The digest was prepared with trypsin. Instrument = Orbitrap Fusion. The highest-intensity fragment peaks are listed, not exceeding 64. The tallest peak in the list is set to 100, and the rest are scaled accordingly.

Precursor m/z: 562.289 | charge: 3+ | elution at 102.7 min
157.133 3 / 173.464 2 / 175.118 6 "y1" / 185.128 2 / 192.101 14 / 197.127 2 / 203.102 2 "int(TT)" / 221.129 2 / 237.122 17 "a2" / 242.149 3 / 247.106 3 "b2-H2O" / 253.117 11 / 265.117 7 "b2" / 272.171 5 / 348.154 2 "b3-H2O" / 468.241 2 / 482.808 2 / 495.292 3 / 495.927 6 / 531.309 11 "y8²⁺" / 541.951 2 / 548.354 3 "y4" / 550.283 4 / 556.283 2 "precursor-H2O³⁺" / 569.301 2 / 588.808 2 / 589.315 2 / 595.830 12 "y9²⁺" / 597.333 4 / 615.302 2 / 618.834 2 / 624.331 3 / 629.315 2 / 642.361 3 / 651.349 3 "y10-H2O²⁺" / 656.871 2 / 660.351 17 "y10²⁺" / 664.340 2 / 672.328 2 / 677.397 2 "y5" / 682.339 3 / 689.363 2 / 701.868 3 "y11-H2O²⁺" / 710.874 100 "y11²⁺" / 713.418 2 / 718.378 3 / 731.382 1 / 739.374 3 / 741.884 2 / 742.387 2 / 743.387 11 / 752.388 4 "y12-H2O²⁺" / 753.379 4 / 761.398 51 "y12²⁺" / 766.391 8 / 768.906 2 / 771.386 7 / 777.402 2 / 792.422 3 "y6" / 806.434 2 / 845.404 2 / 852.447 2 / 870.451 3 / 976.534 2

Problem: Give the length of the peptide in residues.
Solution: It contains 13 residues.

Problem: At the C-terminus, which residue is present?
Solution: Arginine (R).

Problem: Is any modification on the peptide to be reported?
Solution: None to report.

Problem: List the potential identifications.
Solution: YTTEELRDEFLIR
Match probability: 99%